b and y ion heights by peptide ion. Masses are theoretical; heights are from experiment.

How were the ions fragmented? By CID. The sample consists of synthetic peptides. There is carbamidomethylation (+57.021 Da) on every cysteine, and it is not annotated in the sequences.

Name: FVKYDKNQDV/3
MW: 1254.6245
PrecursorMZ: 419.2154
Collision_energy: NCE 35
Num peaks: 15
233.113 5 y2+
247.144 10 b2+
327.168 5 b5++
361.172 1 y3+
391.216 3 b6++
448.237 3 b7++
475.215 2 y4+
505.251 46 y8++
512.267 5 b8++
538.302 2 b4+
554.785 22 y9++
569.780 100 b9++
603.310 3 y5+
653.329 2 b5+
881.400 2 y7+

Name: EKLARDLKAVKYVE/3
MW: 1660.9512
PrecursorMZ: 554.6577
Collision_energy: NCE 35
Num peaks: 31
221.637 2 b4++
247.129 5 y2+
258.145 1 b2+
299.687 3 b5++
354.700 1 y6++
357.201 5 b6++
371.229 2 b3+
410.192 6 y3+
413.743 5 b7++
418.747 11 y7++
442.266 7 b4+
475.289 100 y8++
477.790 21 b8++
513.309 15 b9++
532.803 4 y9++
538.287 19 y4+
562.843 8 b10++
598.367 3 b5+
610.854 10 y10++
626.890 17 b11++
637.356 14 y5+
646.372 7 y11++
702.914 30 y12++
708.393 62 y6+
713.394 88 b6+
757.956 64 b13++
766.962 1 y13++
826.478 7 b7+
836.488 3 y7+
949.572 2 y8+
954.573 2 b8+

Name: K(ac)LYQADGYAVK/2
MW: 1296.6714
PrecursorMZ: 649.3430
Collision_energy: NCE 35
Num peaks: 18
246.181 2 y2+
284.197 23 b2+
317.218 6 y3+
447.260 23 b3+
480.282 2 y4+
507.748 2 y9++
526.756 1 b9++
537.303 14 y5+
575.319 9 b4+
576.290 2 b10++
723.367 28 y7+
761.383 6 b6+
851.426 29 y8+
981.468 5 b8+
1014.489 100 y9+
1052.505 4 b9+
1127.573 4 y10+
1151.573 10 b10+

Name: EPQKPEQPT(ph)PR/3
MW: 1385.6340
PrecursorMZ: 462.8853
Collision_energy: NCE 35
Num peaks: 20
175.119 2 y1+
227.103 3 b2+
272.172 8 y2+
275.623 42 y4++
339.652 5 y5++
355.161 29 b3+
404.173 3 y6++
419.209 5 b7++
453.186 71 y3+
467.735 1 b8++
483.256 11 b4+
516.747 83 y8++
550.238 100 y4+
558.242 4 b9++
580.309 13 b5+
580.777 12 y9++
606.768 2 b10++
629.303 9 y10++
678.297 3 y5+
709.352 1 b6+

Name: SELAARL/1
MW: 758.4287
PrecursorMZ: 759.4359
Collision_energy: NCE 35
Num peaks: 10
217.082 2 b2+
288.203 2 y2+
330.166 8 b3+
359.240 3 y3+
401.203 8 b4+
430.277 17 y4+
472.240 7 b5+
543.361 100 y5+
628.341 44 b6+
672.404 1 y6+

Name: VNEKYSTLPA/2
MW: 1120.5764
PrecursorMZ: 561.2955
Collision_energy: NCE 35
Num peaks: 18
187.108 28 y2+
214.119 1 b2+
300.192 3 y3+
343.161 2 b3+
401.239 1 y4+
454.740 14 y8++
468.245 11 b8++
471.256 2 b4+
488.271 5 y5+
511.761 4 y9++
516.772 9 b9++
634.320 2 b5+
651.335 2 y6+
721.352 2 b6+
779.430 2 y7+
822.399 4 b7+
908.472 6 y8+
935.483 100 b8+

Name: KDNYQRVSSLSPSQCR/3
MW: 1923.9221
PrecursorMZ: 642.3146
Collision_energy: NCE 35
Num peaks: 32
244.129 1 b2+
324.150 8 y5++
335.150 2 y2+
358.172 1 b3+
367.666 3 y6++
403.201 3 b6++
452.735 2 b7++
463.208 2 y3+
467.724 2 y8++
496.251 4 b8++
539.767 6 b9++
550.240 7 y4+
560.774 3 y10++
596.309 13 b10++
647.293 13 y5+
649.294 2 b5+
688.352 1 b12++
702.854 6 y12++
734.325 23 y6+
784.386 11 y13++
795.897 2 b14++
805.395 2 b6+
841.407 44 y14++
847.409 6 y7+
875.912 2 b15++
898.921 100 y15++
904.464 7 b7+
934.441 6 y8+
991.496 2 b8+
1021.473 4 y9+
1120.542 2 y10+
1191.612 2 b10+

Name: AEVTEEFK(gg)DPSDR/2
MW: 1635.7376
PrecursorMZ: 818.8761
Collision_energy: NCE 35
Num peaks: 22
300.155 2 b3+
377.178 2 y3+
401.203 3 b4+
474.231 100 y4+
530.246 4 b5+
554.257 1 y8++
589.258 44 y5+
618.778 2 y9++
659.288 8 b6+
669.302 15 y10++
718.836 25 y11++
783.358 3 y12++
806.357 7 b7+
831.396 24 y6+
978.464 27 y7+
1048.495 26 b8+
1107.506 18 y8+
1163.521 49 b9+
1236.549 9 y9+
1337.597 6 y10+
1436.665 1 y11+
1462.633 3 b12+

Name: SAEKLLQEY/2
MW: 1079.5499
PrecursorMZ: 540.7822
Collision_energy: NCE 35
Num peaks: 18
159.076 4 b2+
182.081 31 y1+
288.119 7 b3+
311.124 25 y2+
385.724 6 b7++
416.214 12 b4+
439.182 58 y3+
450.245 46 b8++
461.748 8 y7++
497.266 3 y8++
529.298 17 b5+
552.266 14 y4+
642.382 100 b6+
665.350 17 y5+
770.441 100 b7+
793.445 16 y6+
899.483 81 b8+
922.488 31 y7+

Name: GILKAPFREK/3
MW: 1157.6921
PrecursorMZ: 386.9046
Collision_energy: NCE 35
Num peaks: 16
147.113 3 y1+
171.113 10 b2+
242.168 8 b5++
284.197 2 b3+
338.692 5 y5++
374.211 14 y6++
432.257 1 y3+
438.259 27 y7++
442.279 1 b8++
483.329 2 b5+
494.801 100 y8++
506.801 12 b9++
551.343 3 y9++
579.325 1 y4+
676.378 8 y5+
747.415 9 y6+

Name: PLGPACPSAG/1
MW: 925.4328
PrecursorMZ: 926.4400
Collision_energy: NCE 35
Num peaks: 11
331.161 4 y4+
436.255 10 b5+
491.192 12 y5+
562.229 2 y6+
596.286 100 b6+
659.282 25 y7+
693.339 2 b7+
716.303 84 y8+
780.371 14 b8+
829.387 10 y9+
851.408 60 b9+

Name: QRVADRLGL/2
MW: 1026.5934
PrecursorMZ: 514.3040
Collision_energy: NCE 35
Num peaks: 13
189.123 3 y2+
285.167 4 b2+
322.690 1 y6++
363.704 10 b6++
420.246 3 b7++
448.757 18 b8++
450.275 3 y8++
455.272 2 b4+
458.309 100 y4+
570.299 28 b5+
573.336 4 y5+
644.373 9 y6+
743.441 16 y7+

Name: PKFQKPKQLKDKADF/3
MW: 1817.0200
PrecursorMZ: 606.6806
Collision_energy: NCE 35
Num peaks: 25
226.155 7 b2+
281.113 2 y2+
373.223 4 b3+
418.729 1 y7++
427.766 4 b7++
480.245 3 y4+
482.759 6 y8++
491.795 3 b8++
501.282 2 b4+
546.806 2 y9++
548.337 6 b9++
595.272 15 y5+
629.377 5 b5+
659.380 7 y11++
669.898 4 b11++
723.367 13 y6+
733.946 5 b12++
769.464 9 b13++
796.943 100 y13++
826.978 12 b14++
836.451 10 y7+
854.525 3 b7+
860.991 11 y14++
964.510 1 y8+
1189.658 3 y10+